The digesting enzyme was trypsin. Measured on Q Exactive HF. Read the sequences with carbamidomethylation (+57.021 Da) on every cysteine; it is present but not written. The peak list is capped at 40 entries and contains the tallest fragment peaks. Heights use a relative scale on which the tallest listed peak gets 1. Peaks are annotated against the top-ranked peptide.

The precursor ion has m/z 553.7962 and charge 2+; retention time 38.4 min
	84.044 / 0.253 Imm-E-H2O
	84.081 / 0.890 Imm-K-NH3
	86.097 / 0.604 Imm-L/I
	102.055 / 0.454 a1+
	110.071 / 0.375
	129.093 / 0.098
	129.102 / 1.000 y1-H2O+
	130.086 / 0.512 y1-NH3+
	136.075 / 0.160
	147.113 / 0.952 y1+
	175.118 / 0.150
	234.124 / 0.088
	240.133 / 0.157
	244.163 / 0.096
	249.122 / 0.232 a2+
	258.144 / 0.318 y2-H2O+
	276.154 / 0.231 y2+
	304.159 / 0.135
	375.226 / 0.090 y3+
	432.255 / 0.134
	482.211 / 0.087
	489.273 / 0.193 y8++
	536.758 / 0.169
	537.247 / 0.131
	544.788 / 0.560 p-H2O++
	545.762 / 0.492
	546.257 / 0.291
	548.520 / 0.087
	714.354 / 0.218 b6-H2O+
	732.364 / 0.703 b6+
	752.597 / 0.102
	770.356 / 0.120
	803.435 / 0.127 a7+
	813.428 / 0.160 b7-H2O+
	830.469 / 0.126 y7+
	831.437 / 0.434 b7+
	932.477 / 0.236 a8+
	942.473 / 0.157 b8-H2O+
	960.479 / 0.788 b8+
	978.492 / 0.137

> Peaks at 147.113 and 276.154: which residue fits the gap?
Observed 129.041, residue mass 129.043, matched to glutamate (E).

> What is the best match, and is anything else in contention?
EFLRGEVEK - confident, 99%

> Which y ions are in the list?
y1, y2, y3, y7 and y8.